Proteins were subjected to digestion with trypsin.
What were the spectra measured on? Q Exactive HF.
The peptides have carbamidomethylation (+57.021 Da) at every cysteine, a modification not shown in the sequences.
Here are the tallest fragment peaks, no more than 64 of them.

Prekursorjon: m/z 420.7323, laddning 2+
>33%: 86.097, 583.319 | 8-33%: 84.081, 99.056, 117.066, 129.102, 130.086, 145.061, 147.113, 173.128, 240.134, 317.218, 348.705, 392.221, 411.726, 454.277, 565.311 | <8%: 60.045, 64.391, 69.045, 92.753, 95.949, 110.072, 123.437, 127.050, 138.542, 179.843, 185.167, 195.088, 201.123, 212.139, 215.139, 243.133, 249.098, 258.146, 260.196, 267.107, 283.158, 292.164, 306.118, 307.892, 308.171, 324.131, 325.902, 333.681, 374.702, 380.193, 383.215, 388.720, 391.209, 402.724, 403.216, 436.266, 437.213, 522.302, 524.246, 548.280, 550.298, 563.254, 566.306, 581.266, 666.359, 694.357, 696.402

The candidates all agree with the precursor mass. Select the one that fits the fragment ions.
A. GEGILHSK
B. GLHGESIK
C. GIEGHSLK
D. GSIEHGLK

Pick D, GSIEHGLK. Looking at matched b and y ions, we get 3 for A, 6 for B, 5 for C and 14 for D.

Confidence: high
Assigned peaks:
m/z 147.113: y1
m/z 260.196: y2
m/z 317.218: y3
m/z 454.277: y4
m/z 583.319: y5
m/z 292.164: y5(2+)
m/z 696.402: y6
m/z 348.705: y6(2+)
m/z 392.221: y7(2+)
m/z 145.061: b2
m/z 258.146: b3
m/z 524.246: b5
m/z 581.266: b6
m/z 694.357: b7
m/z 129.102: y1-H2O
m/z 130.086: y1-NH3
m/z 436.266: y4-H2O
m/z 565.311: y5-H2O
m/z 283.158: y5-H2O(2+)
m/z 383.215: y7-H2O(2+)
m/z 127.050: b2-H2O
m/z 240.134: b3-H2O
m/z 563.254: b6-H2O
m/z 117.066: a2
m/z 666.359: a7
m/z 411.726: precursor-H2O(2+)
m/z 173.128: int(SI-CO)
m/z 195.088: int(HG)
m/z 201.123: int(SI)
m/z 215.139: int(IE-CO)
m/z 243.133: int(IE)
m/z 249.098: int(EH-H2O)
m/z 267.107: int(EH)
m/z 306.118: int(EHG-H2O)
m/z 308.171: int(HGL)
m/z 324.131: int(EHG)
m/z 380.193: int(IEH)
m/z 437.213: int(IEHG)
m/z 60.045: imm(S)
m/z 84.081: imm(K-NH3)
m/z 86.097: imm(L/I)
m/z 110.072: imm(H)